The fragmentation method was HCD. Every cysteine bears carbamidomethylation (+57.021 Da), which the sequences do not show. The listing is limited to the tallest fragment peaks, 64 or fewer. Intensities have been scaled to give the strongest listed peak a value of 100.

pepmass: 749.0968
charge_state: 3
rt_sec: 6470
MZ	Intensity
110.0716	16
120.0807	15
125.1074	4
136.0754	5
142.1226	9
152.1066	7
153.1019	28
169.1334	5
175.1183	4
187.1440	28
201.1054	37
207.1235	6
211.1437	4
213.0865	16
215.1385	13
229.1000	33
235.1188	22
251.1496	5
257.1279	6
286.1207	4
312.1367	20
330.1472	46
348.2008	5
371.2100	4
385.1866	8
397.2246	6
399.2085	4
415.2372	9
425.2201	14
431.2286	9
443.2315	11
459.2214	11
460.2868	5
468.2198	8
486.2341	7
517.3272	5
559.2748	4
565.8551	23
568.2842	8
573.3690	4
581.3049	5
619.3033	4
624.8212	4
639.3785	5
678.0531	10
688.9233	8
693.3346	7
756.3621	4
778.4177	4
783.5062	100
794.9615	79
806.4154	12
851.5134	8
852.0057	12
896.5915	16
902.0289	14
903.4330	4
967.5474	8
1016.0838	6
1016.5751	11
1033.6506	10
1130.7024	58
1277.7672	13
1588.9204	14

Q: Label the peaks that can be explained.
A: 783.5062 = y(7); 794.9615 = y(14)^2+; 1130.7024 = y(10); 330.1472 = int(TPM); 201.1054 = int(PM-28); 229.1000 = int(PM); 187.1440 = a(2); 565.8551 = y(10)^2+; 235.1188 = int(PH); 312.1367 = int(TPM-18); 896.5915 = y(8); 110.0716 = immonium H; 213.0865 = int(PD); 120.0807 = immonium F; 425.2201 = b(4)-18; 1588.9204 = y(14); 902.0289 = y(16)^2+; 215.1385 = b(2); 1277.7672 = y(11); 443.2315 = b(4); 459.2214 = int(PDVF); 1033.6506 = y(9); 415.2372 = a(4); 967.5474 = y(17)^2+; 688.9233 = y(12)^2+; 693.3346 = int(PDVFPH); 207.1235 = int(PH-28); 1016.0838 = y(18)^2+; 517.3272 = y(9)^2+; 348.2008 = int(PHL); 460.2868 = y(4); 251.1496 = int(HL); 573.3690 = y(5); 211.1437 = int(IP); 175.1183 = y(1)

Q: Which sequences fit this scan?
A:
  LTPMTIPDVFPHLPLIAITR | 99%

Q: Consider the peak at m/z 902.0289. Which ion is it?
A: You are looking at y(16)^2+ at m/z 902.0289, which corresponds to the last 16 residues (TIPDVFPHLPLIAITR), charge 2+.